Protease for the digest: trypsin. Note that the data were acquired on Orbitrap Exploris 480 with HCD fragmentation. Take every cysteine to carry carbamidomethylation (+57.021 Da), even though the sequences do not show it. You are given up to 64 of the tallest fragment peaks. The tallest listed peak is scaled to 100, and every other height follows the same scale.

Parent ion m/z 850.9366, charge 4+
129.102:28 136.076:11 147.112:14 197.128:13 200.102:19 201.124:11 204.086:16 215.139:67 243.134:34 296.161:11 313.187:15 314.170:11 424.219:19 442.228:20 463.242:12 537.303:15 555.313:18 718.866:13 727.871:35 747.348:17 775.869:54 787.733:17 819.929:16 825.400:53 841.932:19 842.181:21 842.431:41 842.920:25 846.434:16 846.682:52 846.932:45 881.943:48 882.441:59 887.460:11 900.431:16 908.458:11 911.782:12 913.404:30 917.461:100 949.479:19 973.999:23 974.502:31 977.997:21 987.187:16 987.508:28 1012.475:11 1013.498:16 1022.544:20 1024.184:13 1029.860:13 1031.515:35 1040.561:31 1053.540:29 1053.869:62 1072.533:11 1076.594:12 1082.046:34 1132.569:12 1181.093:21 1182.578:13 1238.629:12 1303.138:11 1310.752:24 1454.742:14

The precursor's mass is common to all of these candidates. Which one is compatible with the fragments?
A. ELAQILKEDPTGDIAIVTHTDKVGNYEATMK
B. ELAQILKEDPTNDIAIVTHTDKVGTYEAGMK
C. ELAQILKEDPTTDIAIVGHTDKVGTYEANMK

ELAQILKEDPTTDIAIVGHTDKVGTYEANMK, candidate C.

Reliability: 99%
Interpreted peaks: 129.102 (y1-H2O), 136.076 (Y immonium), 147.112 (y1), 200.102 (internal AQ), 215.139 (a2), 243.134 (b2), 296.161 (b3-H2O), 313.187 (internal LAQ), 314.170 (b3), 424.219 (b4-H2O), 442.228 (b4), 537.303 (b5-H2O), 555.313 (b5), 718.866 (b13-H2O++), 727.871 (b13++), 747.348 (y13++), 775.869 (y14++), 787.733 (y22+++), 819.929 (b15++), 825.400 (y15++), 846.434 (p-H2O++++), 846.682 (p-NH3++++), 846.932 (p-NH3++++ 13C), 881.943 (y16++), 882.441 (y16++ 13C), 908.458 (y17-H2O++), 911.782 (y25+++), 913.404 (y8), 917.461 (y17++), 949.479 (y26+++), 973.999 (y18++), 974.502 (y18++ 13C), 987.187 (y27+++), 1012.475 (y9), 1022.544 (b9-H2O), 1029.860 (y28+++), 1031.515 (y19++), 1040.561 (b9), 1053.540 (y29+++), 1053.869 (y29+++ 13C), 1082.046 (y20++), 1132.569 (y21++), 1181.093 (y22++), 1303.138 (y24++), 1454.742 (b13)